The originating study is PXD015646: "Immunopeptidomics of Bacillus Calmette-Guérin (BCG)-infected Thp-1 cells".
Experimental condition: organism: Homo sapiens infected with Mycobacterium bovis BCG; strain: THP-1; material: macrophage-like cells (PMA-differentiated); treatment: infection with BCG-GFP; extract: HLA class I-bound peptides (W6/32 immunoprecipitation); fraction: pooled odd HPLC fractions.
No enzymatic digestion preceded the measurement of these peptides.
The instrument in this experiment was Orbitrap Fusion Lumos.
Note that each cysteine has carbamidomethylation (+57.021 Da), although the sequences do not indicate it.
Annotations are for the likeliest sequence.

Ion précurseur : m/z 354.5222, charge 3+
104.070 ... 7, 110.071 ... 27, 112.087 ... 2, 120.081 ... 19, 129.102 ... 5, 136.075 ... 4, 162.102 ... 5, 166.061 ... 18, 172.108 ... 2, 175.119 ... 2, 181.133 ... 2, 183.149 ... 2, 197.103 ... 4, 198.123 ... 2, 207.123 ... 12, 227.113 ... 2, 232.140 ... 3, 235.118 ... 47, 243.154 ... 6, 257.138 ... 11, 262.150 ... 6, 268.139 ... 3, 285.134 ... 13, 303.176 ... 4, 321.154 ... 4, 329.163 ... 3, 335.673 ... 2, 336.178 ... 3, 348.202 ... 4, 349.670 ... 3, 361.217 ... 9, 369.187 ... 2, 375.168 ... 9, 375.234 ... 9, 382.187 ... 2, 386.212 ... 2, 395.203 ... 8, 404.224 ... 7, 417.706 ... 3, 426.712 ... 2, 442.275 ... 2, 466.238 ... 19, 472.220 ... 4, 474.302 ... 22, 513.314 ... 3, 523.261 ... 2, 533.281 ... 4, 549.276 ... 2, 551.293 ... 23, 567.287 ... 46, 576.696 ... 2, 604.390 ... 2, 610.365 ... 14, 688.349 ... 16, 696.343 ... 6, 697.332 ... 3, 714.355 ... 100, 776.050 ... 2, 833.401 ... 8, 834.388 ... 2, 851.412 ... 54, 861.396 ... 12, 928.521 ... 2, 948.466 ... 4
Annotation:
  395.20 y3
  466.24 y4
  567.29 y5
  714.36 y6
  851.41 y7
  948.47 y8
  348.20 b3
  321.15 y2-NH3
  549.28 y5-H2O
  696.34 y6-H2O
  697.33 y6-NH3
  833.40 y7-H2O
  834.39 y7-NH3
  183.15 a2
  207.12 int PH-CO
  235.12 int PH
  257.14 int HF-CO
  285.13 int HF
  382.19 int PHF
  386.21 int TAGR
  110.07 imm. H
  112.09 imm. R-NH3
  120.08 imm. F
  136.08 imm. Y
Best hit: LPHFTAGRY (0.99)
Mods: none
Chemical formula: C50H72N14O12
Explained intensity: 63%
Bonds covered: 6 of 8
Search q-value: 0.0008
Observed mass: 1060.545 Da
Stretches of unproven order: G7-Y9